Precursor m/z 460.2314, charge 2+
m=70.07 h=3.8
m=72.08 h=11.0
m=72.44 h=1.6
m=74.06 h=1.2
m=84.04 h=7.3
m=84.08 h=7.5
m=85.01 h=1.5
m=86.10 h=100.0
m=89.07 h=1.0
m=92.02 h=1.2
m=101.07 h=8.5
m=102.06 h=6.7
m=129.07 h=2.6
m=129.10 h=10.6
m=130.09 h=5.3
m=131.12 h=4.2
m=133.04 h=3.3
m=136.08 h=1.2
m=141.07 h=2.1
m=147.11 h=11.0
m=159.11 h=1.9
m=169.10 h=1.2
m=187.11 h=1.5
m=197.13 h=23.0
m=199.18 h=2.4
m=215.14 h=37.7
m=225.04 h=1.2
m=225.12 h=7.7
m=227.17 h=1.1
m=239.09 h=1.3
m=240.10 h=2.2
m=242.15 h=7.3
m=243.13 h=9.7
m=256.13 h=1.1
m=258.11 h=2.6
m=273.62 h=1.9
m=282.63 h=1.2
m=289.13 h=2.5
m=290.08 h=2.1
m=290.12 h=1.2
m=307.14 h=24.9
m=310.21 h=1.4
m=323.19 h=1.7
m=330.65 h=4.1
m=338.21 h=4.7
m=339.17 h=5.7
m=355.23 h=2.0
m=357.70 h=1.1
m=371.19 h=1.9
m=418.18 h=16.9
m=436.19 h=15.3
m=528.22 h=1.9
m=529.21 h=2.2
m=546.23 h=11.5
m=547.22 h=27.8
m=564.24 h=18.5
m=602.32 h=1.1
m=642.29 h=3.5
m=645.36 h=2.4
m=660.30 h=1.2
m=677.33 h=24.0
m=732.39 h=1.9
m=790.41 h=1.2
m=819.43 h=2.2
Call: ELLQEC[Carbamidomethyl]K (0.99)
Modified residues: carbamidomethylation on C6; Elemental formula: C38H66N10O14S; Mass error: +0.2 ppm; Cleavages seen: 6 of 6; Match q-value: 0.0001; Neutral mass: 918.448 Da; Residues whose order the peaks leave open: none
Assigned peaks:
m=70.07 h=3.8 "unknown"
m=72.08 h=11.0 "unknown"
m=72.44 h=1.6 "unknown"
m=74.06 h=1.2 "unknown"
m=84.04 h=7.3 "imm E-H2O"
m=84.08 h=7.5 "imm K-NH3"
m=85.01 h=1.5 "unknown"
m=86.10 h=100.0 "imm L/I"
m=89.07 h=1.0 "unknown"
m=92.02 h=1.2 "unknown"
m=101.07 h=8.5 "imm Q"
m=102.06 h=6.7 "a1"
m=129.07 h=2.6 "unknown"
m=129.10 h=10.6 "y1-H2O"
m=130.09 h=5.3 "y1-NH3"
m=131.12 h=4.2 "unknown"
m=133.04 h=3.3 "imm C(cam)"
m=136.08 h=1.2 "unknown"
m=141.07 h=2.1 "unknown"
m=147.11 h=11.0 "y1"
m=159.11 h=1.9 "unknown"
m=169.10 h=1.2 "unknown"
m=187.11 h=1.5 "unknown"
m=197.13 h=23.0 "unknown"
m=199.18 h=2.4 "internal LL-CO"
m=215.14 h=37.7 "a2"
m=225.04 h=1.2 "unknown"
m=225.12 h=7.7 "b2-H2O"
m=227.17 h=1.1 "internal LL"
m=239.09 h=1.3 "unknown"
m=240.10 h=2.2 "internal QE-H2O"
m=242.15 h=7.3 "internal LQ"
m=243.13 h=9.7 "b2"
m=256.13 h=1.1 "unknown"
m=258.11 h=2.6 "internal QE"
m=273.62 h=1.9 "y4-H2O(2+)"
m=282.63 h=1.2 "y4(2+)"
m=289.13 h=2.5 "y2-H2O"
m=290.08 h=2.1 "internal EC[Carbamidomethyl]"
m=290.12 h=1.2 "y2-NH3"
m=307.14 h=24.9 "y2"
m=310.21 h=1.4 "unknown"
m=323.19 h=1.7 "unknown"
m=330.65 h=4.1 "y5-NH3(2+)"
m=338.21 h=4.7 "b3-H2O"
m=339.17 h=5.7 "y5(2+)"
m=355.23 h=2.0 "internal LLQ"
m=357.70 h=1.1 "unknown"
m=371.19 h=1.9 "internal LQE"
m=418.18 h=16.9 "y3-H2O"
m=436.19 h=15.3 "y3"
m=528.22 h=1.9 "unknown"
m=529.21 h=2.2 "unknown"
m=546.23 h=11.5 "y4-H2O"
m=547.22 h=27.8 "y4-NH3"
m=564.24 h=18.5 "y4"
m=602.32 h=1.1 "unknown"
m=642.29 h=3.5 "unknown"
m=645.36 h=2.4 "unknown"
m=660.30 h=1.2 "y5-NH3"
m=677.33 h=24.0 "y5"
m=732.39 h=1.9 "unknown"
m=790.41 h=1.2 "y6"
m=819.43 h=2.2 "unknown"

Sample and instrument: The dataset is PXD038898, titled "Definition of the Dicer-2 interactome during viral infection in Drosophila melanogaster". The sample is from Drosophila melanogaster. Sample conditions: material: whole adult flies; extract: anti-GFP immunoprecipitate. The digestion used trypsin. Note that the instrument was Q Exactive.